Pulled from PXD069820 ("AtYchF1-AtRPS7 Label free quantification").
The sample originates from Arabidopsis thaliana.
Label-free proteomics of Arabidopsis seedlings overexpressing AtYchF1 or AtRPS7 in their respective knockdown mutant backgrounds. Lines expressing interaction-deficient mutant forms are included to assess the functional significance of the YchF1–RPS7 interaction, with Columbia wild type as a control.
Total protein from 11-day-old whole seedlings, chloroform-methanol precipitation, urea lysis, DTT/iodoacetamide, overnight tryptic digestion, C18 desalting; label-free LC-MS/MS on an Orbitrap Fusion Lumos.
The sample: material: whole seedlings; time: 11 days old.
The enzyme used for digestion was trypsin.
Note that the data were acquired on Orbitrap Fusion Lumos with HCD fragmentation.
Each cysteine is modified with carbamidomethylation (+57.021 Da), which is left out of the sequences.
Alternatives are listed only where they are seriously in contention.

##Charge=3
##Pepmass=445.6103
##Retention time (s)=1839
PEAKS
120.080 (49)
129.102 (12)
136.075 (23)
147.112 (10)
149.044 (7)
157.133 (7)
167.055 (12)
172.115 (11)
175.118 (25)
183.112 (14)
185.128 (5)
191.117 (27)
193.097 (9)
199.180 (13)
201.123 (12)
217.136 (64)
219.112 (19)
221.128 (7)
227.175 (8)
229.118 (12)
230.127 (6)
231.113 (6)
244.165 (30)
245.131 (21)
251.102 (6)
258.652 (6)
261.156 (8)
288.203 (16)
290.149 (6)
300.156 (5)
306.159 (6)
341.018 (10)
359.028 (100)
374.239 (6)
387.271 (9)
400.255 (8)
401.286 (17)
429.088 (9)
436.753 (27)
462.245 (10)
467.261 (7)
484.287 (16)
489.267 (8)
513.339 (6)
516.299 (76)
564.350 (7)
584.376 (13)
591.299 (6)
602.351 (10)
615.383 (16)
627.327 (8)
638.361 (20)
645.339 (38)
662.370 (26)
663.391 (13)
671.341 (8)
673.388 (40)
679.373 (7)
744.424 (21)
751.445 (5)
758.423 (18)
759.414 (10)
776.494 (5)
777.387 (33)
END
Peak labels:
ion	m/z
b3-H2O^2	120.080
y1-H2O	129.102
y1	147.112
b2-NH3	183.112
y2	244.165
y4	400.255
b5-NH3	467.261
b5	484.287
y5	513.339
y6	584.376
b7	638.361
b8	751.445
Candidate: KAGINPGIAIGVPK (confidence 99%)
Modified residues: none | Molecular formula: C61H107N17O16 | Mass error: +0.7 ppm | Share of listed intensity explained: 17% | Bonds covered: 7 of 13 | Measured neutral mass: 1333.809 Da | Order taken from the database: K1-N5, P6-G7, G11-V12